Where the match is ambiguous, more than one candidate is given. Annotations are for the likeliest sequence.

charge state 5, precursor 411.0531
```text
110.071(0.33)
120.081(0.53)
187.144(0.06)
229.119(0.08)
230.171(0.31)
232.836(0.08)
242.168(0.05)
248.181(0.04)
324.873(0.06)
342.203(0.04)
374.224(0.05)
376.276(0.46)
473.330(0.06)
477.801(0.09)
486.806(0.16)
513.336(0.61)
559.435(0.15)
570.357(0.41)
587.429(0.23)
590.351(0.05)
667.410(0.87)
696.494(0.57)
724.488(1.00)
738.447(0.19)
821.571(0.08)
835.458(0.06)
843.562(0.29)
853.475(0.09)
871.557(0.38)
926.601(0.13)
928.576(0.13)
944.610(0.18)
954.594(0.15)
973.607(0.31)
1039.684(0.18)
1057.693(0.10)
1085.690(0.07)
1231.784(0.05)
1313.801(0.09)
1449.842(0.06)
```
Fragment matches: y1 at 376.28, y2 at 513.34, y3 at 570.36, y4 at 667.41, y5 at 738.45, y6 at 853.48, b1 at 587.43, b2 at 724.49, b2+++ at 242.17, b3 at 871.56, b4++ at 486.81, b4+++ at 324.87, b5 at 1085.69, b7 at 1313.80, y6-H2O at 835.46, b4-H2O at 954.59, b4-H2O++ at 477.80, a1 at 559.44, a2 at 696.49, a3 at 843.56, a5 at 1057.69, int(LD) at 229.12, int(ILD) at 342.20, Imm-H at 110.07, Imm-F at 120.08, whole tag at 230.17
What it could be:
* [+229.1629]-K[+229.1629]HFTILDAPGHK[+229.1629] - 99%
Share of listed intensity explained: 83% | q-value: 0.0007 | Precursor neutral mass: 2050.229 Da | Residues the ladder does not order: none

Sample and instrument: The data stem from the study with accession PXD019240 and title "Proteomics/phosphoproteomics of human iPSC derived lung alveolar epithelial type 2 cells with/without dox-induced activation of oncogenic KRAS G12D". Sampled organism(s): Homo sapiens. Recorded for this sample: strain: iPSC line with NKX2-1 GFP and SFTPC tdTomato reporters; material: iPSC-derived alveolar epithelial type 2 cells; genotype: doxycycline-inducible KRAS G12D in AAVS1; extract: whole proteome; tmt mix: doxycycline vs vehicle. The proteins underwent trypsin digestion. Instrument of acquisition: Q Exactive HF-X. Note that fragments of known charge are reported as if singly charged.